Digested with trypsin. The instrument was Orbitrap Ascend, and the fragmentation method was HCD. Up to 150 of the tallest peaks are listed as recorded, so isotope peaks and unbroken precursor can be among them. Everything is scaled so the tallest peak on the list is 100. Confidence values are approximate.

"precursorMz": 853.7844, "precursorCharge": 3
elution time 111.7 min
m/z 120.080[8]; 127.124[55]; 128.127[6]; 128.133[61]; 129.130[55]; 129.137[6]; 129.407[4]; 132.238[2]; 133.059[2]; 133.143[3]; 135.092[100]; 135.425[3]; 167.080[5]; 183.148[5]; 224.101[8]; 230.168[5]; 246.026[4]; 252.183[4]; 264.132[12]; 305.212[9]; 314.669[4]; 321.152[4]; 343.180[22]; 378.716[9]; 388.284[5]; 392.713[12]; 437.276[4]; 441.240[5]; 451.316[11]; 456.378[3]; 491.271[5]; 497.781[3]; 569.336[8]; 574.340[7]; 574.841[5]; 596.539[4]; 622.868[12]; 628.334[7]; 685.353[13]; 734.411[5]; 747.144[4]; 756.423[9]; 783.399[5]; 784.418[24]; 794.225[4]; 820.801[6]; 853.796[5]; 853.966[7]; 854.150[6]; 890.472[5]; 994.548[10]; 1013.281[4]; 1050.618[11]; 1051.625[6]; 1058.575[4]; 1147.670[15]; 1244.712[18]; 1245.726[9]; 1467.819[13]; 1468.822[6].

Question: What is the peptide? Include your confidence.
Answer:
  [+304.2071]-ADHGVPLPGS[+79.9663]PPPTVALPLPSR (prob. 99%)

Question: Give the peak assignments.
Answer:
569.336: y5
1050.618: y10
1147.670: y11
574.340: y11++
1244.712: y12
622.868: y12++
783.399: y15++
491.271: b2
628.334: b3
314.669: b3++
685.353: b4
343.180: b4++
784.418: b5
392.713: b5++
441.240: b6++
994.548: b7
497.781: b7++
1467.819: y15-H3PO4
734.411: y15-H3PO4++
890.472: b16-H3PO4++
756.423: a5
305.212: cleaved tag
127.124: reporter
128.127: reporter
128.133: reporter
129.130: reporter
129.137: reporter
133.143: reporter
574.841: y11++ 13C
1051.625: y10 13C
1468.822: y15-H3PO4 13C

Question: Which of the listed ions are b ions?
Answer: b2, b3, b4, b5, b6 and b7.